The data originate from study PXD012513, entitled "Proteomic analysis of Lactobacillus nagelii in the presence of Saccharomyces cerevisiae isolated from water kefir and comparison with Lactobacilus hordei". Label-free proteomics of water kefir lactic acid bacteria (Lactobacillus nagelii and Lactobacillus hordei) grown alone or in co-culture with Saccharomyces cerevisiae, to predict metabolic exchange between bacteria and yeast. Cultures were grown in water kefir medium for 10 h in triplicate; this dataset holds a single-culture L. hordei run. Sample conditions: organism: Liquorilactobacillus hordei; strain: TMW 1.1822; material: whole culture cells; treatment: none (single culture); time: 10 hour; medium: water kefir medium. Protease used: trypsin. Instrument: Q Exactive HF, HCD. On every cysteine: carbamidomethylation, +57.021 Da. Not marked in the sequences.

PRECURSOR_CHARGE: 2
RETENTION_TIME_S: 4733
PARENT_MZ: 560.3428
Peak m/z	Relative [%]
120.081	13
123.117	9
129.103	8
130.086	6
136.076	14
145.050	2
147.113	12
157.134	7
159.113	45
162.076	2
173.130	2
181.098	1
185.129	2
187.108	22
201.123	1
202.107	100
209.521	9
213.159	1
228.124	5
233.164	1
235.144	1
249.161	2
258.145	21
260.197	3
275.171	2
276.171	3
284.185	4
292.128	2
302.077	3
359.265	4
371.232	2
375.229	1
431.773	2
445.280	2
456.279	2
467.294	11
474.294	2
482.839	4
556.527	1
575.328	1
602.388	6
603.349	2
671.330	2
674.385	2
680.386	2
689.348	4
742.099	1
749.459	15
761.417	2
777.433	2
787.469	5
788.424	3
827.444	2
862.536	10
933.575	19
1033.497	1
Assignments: 147.11 -> y1+ +K; 260.20 -> y2+ +L; 359.27 -> y3+ +V; 474.29 -> y4+ +D; 602.39 -> y5+ +K; 749.46 -> y6+ +F; 375.23 -> y6++; 862.54 -> y7+ +L; 431.77 -> y7++; 933.58 -> y8+ +A; 467.29 -> y8++; 187.11 -> b2+ +SV; 258.15 -> b3+ +A; 371.23 -> b4+ +L; 761.42 -> b7+ +FKD; 129.10 -> y1-H2O+; 130.09 -> y1-NH3+; 456.28 -> y4-H2O+; 159.11 -> a2+; 157.13 -> internal-AL-CO; 185.13 -> internal-AL; 213.16 -> internal-VL; 276.17 -> internal-FK; 120.08 -> Imm-F
First choice: SVALFKDVLK
Est. probability: 99%
PTMs: none | Formula: C53H90N12O14 | Calculated mass: 1118.6699 Da | Share of listed intensity explained: 53% | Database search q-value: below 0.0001 | From protein: Phosphoglycerate kinase (pgk, A0A3Q8C902) | Protein positions: 301-310 | Neutral mass: 1118.671 Da | Residues whose order the peaks leave open: S1-V2